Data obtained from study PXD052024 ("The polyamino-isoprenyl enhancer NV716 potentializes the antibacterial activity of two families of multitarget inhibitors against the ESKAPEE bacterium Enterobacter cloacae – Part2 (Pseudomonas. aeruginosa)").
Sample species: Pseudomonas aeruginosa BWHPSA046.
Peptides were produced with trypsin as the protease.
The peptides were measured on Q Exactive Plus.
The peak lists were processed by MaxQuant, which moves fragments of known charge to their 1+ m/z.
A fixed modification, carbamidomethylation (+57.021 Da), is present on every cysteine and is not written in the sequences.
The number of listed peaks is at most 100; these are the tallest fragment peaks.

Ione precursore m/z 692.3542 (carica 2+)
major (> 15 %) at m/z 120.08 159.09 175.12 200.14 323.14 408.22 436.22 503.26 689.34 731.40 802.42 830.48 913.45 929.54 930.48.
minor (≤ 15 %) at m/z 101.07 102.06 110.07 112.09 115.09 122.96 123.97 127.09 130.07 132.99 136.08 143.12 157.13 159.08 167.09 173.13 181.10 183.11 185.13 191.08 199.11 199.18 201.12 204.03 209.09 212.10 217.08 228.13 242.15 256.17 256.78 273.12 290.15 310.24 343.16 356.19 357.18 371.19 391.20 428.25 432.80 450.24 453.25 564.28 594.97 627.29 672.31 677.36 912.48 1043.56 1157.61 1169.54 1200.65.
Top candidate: EPNIQIWNVDR
Probability correct: 99%
Modifications: none | Elemental formula: C61H94N18O19 | Theoretical neutral mass: 1382.6943 Da | Cleavages seen: 8 of 10 | Precursor neutral mass: 1382.694 Da
Peaks accounted for: 175.12 y1, 290.15 y2, 503.26 y4, 689.34 y5, 802.42 y6, 930.48 y7, 1043.56 y8, 1157.61 y9, 273.12 y2-NH3, 672.31 y5-NH3, 913.45 y7-NH3, 209.09 b2-H2O, 323.14 b3-H2O, 436.22 b4-H2O, 564.28 b5-H2O, 677.36 b6-H2O, 102.06 a1, 199.11 a2, 200.14 int NI-CO, 212.10 int PN, 228.13 int NI, 242.15 int IQ, 356.19 int NIQ, 453.25 int PNIQ, 101.07 immonium Q, 112.09 immonium R-NH3, 159.09 immonium W